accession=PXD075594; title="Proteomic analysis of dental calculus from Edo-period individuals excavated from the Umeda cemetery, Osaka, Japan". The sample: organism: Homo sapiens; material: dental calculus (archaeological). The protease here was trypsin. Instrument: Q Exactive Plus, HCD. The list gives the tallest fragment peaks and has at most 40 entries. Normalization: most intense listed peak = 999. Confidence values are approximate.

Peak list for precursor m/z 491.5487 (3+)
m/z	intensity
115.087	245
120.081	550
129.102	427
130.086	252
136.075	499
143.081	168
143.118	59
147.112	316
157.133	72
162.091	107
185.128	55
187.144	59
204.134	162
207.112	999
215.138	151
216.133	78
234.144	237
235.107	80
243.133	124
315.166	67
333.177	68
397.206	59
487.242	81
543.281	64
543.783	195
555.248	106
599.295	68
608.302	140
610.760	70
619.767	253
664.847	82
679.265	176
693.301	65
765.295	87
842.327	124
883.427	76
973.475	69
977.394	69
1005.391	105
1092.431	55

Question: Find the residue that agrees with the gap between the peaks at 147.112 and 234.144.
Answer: The match is serine (S): gap 87.032, residue mass 87.032.

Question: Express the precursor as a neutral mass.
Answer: The value is 1471.624 Da, the product of (m/z − 1.00728) and 3.

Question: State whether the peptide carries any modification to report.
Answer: No modifications to list.

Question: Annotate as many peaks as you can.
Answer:
m/z 120.081: F immonium
m/z 129.102: y1-H2O
m/z 130.086: y1-NH3
m/z 136.075: Y immonium
m/z 147.112: y1
m/z 207.112: a2
m/z 216.133: y2-H2O
m/z 234.144: y2
m/z 235.107: b2
m/z 397.206: y3
m/z 555.248: y8^2
m/z 610.760: y9-H2O^2
m/z 619.767: y9^2
m/z 693.301: y10^2

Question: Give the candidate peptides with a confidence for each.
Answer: SFEDRYDYYSK, 0.99

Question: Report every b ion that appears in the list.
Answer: b2.

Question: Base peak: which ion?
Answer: m/z 207.112, ion a2, the first 2 residues (SF), charge 1+, minus CO.

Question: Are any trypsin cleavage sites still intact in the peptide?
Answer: The sequence shows 1: after R5.

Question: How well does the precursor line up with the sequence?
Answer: By calculation the m/z is 491.5491, which means an error of -0.9 ppm.